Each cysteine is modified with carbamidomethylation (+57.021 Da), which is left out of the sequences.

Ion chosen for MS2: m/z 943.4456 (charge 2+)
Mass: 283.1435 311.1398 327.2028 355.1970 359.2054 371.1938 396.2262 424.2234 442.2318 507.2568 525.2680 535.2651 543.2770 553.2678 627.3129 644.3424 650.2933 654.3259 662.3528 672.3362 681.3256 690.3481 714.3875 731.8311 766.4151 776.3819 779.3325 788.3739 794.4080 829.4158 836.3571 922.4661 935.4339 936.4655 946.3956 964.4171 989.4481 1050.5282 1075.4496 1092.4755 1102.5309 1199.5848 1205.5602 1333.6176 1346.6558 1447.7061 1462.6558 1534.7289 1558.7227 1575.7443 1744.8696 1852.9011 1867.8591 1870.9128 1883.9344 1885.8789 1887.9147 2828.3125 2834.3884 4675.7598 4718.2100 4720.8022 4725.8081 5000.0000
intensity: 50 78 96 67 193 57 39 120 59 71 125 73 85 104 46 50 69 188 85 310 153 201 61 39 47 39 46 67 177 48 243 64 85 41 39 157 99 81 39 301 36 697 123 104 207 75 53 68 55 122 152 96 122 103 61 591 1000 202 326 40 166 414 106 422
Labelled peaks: 535.2651 = y4 | 650.2933 = y5 | 779.3325 = y6 | 836.3571 = y7 | 964.4171 = y8 | 1092.4755 = y9 | 1205.5602 = y10 | 1333.6176 = y11 | 1462.6558 = y12 | 731.8311 = y12(2+) | 1575.7443 = y13 | 788.3739 = y13(2+) | 311.1398 = b2 | 424.2234 = b3 | 553.2678 = b4 | 681.3256 = b5 | 794.4080 = b6 | 922.4661 = b7 | 1050.5282 = b8 | 1075.4496 = y9-NH3 | 1558.7227 = y13-NH3 | 283.1435 = a2 | 396.2262 = a3 | 525.2680 = a4 | 766.4151 = a6 | 1885.8789 = parent | 371.1938 = int(LEQ)
Peptide call: YFLEQIQQGEDCLSR
P(correct): 0.99
Formula: C81H124N22O28S
Theoretical neutral mass: 1884.8676 Da
Precursor mass error: +4.8 ppm
Matched intensity: 34%
Backbone bonds with an ion: 10 of 14
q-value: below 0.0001
Residues whose order the peaks leave open: Y1-F2, C12-R15

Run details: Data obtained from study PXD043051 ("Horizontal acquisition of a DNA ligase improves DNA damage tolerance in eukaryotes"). The specimen is from Adineta vaga. Sample details: material: whole animal soluble protein extract. Proteins were digested with trypsin. Spectrometer: timsTOF Pro.